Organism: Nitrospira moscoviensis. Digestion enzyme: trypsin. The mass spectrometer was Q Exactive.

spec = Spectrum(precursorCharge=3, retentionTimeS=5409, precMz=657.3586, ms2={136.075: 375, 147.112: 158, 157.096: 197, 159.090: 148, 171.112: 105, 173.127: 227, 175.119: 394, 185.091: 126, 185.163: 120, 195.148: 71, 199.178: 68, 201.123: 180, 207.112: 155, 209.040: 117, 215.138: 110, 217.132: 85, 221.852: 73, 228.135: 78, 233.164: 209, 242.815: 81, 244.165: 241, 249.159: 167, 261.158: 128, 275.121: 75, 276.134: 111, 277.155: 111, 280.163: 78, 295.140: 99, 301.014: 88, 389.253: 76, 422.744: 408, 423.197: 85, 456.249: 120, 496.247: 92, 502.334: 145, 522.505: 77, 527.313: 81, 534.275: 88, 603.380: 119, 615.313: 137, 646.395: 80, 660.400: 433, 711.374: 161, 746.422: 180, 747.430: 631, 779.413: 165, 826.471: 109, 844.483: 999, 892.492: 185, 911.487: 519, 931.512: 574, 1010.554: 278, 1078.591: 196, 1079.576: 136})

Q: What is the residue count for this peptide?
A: It has 17 residues.

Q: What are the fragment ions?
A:
  157.096 SP-CO internal
  175.119 y(1)
  185.091 SP internal
  201.123 a(2)
  215.138 TI internal
  233.164 IF-CO internal
  261.158 IF internal
  276.134 FQ internal
  389.253 y(3)
  422.744 y(8)²⁺
  502.334 y(4)
  603.380 y(5)
  660.400 y(6)
  747.430 y(7)
  779.413 b(6)
  826.471 y(8)-H2O
  844.483 y(8)
  892.492 b(7)
  931.512 y(9)
  1078.591 y(10)

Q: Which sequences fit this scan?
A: IDKFFQIFSPSGTITIR (confident)

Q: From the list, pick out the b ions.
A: b6 and b7.

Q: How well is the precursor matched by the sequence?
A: Compared with the calculated m/z (657.3630), the error amounts to -6.8 ppm.